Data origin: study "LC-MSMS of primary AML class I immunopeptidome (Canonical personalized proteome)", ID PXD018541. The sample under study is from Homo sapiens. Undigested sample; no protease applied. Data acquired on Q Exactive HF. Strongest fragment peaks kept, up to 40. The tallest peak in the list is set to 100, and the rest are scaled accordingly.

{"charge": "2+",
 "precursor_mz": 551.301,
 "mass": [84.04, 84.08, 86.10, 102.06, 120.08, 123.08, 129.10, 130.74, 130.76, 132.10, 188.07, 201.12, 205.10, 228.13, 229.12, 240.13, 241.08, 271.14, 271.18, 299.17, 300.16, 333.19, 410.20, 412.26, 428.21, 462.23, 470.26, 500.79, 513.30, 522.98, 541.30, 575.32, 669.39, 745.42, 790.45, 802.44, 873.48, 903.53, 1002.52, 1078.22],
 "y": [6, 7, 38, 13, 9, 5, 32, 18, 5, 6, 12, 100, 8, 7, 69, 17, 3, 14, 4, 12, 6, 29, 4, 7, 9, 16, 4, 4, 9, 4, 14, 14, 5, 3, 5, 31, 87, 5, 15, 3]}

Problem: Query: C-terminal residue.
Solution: W (tryptophan).

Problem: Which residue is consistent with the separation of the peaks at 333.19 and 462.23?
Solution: The step is 129.04; glutamate (E) has residue mass 129.04 and matches it.

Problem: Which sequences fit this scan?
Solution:
1. VEAGGLLEKW (99%)

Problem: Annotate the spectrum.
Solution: 201.12 [a2] | 873.48 [y8] | 229.12 [b2] | 86.10 [immonium L/I] | 802.44 [y7] | 333.19 [y2] | 462.23 [y3] | 1002.52 [y9] | 575.32 [y4] | 102.06 [immonium E] | 299.17 [int. AGGL] | 205.10 [y1] | 228.13 [int. GGL] | 84.08 [immonium K-17] | 84.04 [immonium E-18] | 300.16 [b3] | 745.42 [y6]

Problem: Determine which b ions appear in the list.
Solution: b2 and b3.

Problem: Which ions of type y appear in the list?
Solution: y1, y2, y3, y4, y6, y7, y8 and y9.

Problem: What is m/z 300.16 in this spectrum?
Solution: m/z 300.16, ion b3, the first 3 residues (VEA), charge 1+.

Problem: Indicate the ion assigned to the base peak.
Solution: m/z 201.12 represents a2, namely the first 2 residues (VE), charge 1+, minus CO.